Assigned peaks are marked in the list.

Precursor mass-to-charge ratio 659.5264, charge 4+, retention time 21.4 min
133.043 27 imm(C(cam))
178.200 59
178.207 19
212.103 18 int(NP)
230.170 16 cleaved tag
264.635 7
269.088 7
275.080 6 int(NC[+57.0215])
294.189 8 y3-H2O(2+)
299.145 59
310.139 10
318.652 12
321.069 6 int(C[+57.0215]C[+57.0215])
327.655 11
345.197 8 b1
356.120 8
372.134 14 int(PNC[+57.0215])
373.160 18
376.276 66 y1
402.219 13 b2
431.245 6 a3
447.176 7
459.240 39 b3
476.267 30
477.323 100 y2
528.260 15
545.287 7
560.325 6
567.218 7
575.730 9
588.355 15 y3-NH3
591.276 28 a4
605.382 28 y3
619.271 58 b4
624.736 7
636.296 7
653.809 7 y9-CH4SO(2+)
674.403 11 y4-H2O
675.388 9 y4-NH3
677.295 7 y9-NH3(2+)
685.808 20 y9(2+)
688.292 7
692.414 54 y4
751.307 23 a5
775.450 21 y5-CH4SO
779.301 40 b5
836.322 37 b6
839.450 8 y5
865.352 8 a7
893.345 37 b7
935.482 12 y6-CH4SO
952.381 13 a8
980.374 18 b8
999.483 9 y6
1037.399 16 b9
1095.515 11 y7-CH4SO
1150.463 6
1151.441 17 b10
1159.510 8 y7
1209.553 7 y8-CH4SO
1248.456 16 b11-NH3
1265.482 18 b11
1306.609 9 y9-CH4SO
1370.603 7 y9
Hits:
1. [+229.1629]-DGGC[+57.0215]C[+57.0215]GGSGNNPNC[+57.0215]C[+57.0215]M[+15.9949]SQTK[+229.1629] (almost certain)
PTMs: a TMT 6/10/11-plex tag on the N-terminus, carbamidomethylation on C4, carbamidomethylation on C5, carbamidomethylation on C14, carbamidomethylation on C15, oxidation on M16 and a TMT 6/10/11-plex tag on K20; Chemical formula: C93[13C]8H165N31[15N]2O39S5; Explained intensity: 74%; Backbone bonds with an ion: 18 of 19; Protein: Xanthine dehydrogenase/oxidase (Xdh, Q00519); Taxon: Mus musculus; Order not fixed by the main ion series: P12-N13

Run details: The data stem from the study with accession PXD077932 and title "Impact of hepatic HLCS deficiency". This one is from Mus musculus. Experimental condition: run type: fraction series; material: liver; genotype: Hlcs floxed; time: 24 h fasted; tmt mix: eGFP-injected control and iCre-injected Hlcs liver knockout; fraction: 12. Proteins were digested with trypsin. Tandem mass spectra were obtained on Orbitrap Fusion Lumos by means of HCD fragmentation.